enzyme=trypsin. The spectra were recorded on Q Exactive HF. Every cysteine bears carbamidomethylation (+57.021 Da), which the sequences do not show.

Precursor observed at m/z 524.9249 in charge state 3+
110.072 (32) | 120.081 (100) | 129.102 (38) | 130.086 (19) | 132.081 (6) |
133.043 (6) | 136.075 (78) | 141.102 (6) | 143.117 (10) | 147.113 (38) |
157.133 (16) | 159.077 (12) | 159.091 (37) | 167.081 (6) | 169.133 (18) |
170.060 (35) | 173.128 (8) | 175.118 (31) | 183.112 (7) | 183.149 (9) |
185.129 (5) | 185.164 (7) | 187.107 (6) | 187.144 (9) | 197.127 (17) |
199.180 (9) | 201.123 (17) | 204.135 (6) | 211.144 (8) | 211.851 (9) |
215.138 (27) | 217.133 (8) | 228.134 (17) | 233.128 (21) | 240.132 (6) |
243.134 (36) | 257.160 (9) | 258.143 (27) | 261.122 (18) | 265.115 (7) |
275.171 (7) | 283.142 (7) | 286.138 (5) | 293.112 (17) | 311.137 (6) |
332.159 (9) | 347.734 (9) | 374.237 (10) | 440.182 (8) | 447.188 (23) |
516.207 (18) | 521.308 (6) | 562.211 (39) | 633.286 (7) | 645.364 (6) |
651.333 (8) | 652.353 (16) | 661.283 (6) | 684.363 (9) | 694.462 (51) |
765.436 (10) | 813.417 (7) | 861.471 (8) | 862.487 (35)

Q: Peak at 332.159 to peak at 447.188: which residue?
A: The match is aspartate (D): gap 115.029, residue mass 115.027.

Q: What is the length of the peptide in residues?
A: 13 residues long.

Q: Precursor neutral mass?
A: The m/z less the proton mass (1.00728), all multiplied by 3, is 1571.753 Da.

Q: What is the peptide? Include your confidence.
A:
- PYADDVVEYFVQK | almost certain, 99%

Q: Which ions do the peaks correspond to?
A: 120.081 (imm F), 129.102 (y1-H2O), 130.086 (y1-NH3), 136.075 (imm Y), 147.113 (y1), 233.128 (a2), 257.160 (y2-H2O), 258.143 (y2-NH3), 261.122 (b2), 275.171 (y2), 332.159 (b3), 374.237 (y3), 440.182 (EYF internal), 447.188 (b4), 521.308 (y4), 562.211 (b5), 633.286 (a6), 661.283 (b6), 684.363 (y5), 813.417 (y6)